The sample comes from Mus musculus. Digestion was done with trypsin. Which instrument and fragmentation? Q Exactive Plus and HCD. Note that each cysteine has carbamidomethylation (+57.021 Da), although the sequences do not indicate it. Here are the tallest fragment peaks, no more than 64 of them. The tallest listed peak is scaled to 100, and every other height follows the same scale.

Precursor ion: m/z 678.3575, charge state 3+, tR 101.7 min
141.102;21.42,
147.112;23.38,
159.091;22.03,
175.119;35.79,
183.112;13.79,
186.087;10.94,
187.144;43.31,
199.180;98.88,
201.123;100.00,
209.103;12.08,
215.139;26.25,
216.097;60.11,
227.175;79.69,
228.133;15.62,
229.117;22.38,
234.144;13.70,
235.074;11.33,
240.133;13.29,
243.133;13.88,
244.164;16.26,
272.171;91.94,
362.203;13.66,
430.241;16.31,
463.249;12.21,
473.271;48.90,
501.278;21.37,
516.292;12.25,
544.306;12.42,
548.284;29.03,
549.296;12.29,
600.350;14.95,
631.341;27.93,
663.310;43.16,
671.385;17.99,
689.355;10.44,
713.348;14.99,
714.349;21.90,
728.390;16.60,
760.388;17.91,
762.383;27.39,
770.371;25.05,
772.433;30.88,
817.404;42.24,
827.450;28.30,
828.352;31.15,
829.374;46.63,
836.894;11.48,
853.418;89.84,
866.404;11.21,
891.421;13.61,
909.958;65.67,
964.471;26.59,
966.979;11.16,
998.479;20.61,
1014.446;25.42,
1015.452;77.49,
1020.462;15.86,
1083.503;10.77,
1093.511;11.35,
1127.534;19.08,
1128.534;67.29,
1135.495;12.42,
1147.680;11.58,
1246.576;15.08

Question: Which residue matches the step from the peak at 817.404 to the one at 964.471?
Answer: The gap amounts to 147.067; the matching residue is phenylalanine (F) at residue mass 147.068.

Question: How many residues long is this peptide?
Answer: The peptide has 19 residues.

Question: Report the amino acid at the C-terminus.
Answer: Lysine (K).

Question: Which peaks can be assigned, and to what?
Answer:
147.112 → y1 +K
234.144 → y2 +S
473.271 → y5 +PAA
544.306 → y6 +A
631.341 → y7 +S
760.388 → y8 +E
817.404 → y9 +G
964.471 → y10 +F
1093.511 → y11 +E
243.133 → b2 +LE
728.390 → b6
827.450 → b7 +V
228.133 → y5-H2O++
215.139 → a2

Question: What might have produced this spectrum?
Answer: LEKEIDVLEFGESAPAASK - good

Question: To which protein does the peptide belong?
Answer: Paralemmin-1 (Palm, Q9Z0P4), residues 91 to 109.

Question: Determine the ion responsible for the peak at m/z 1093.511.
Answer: The peak at m/z 1093.511 comes from y11, that is, the last 11 residues (EFGESAPAASK), charge 1+.